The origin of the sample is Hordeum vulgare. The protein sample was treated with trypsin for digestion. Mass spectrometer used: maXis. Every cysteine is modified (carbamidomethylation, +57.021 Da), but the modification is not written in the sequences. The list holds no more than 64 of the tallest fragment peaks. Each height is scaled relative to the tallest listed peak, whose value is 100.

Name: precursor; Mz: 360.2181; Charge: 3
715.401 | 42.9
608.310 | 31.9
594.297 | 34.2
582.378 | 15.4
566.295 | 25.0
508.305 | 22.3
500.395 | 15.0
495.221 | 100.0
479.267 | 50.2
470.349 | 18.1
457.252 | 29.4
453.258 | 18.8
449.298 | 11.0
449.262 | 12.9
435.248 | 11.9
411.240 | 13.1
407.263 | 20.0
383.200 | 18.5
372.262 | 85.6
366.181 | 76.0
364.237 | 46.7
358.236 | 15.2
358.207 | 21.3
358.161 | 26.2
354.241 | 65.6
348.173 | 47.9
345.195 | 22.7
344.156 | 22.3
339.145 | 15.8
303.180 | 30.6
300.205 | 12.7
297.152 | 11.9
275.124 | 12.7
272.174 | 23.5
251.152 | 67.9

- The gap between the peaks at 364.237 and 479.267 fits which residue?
  A residue mass of 115.027, that of aspartate (D), matches the observed gap of 115.030.

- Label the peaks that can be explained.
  {"b2": 251.152, "int(LDE)": 358.161, "y6++": 358.207, "b3": 364.237, "int(HLD)": 366.181, "y3": 372.262, "b4": 479.267, "int(HLDE)": 495.221, "b5": 608.310, "y6": 715.401}

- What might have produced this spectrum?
  LHLDEVKPK
Confidence in the match: 85%

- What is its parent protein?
  CobW C-terminal domain-containing protein (LOC123402606, A0A8I6YGD1), residues 218 to 226; number of other genes with the same peptide: 1.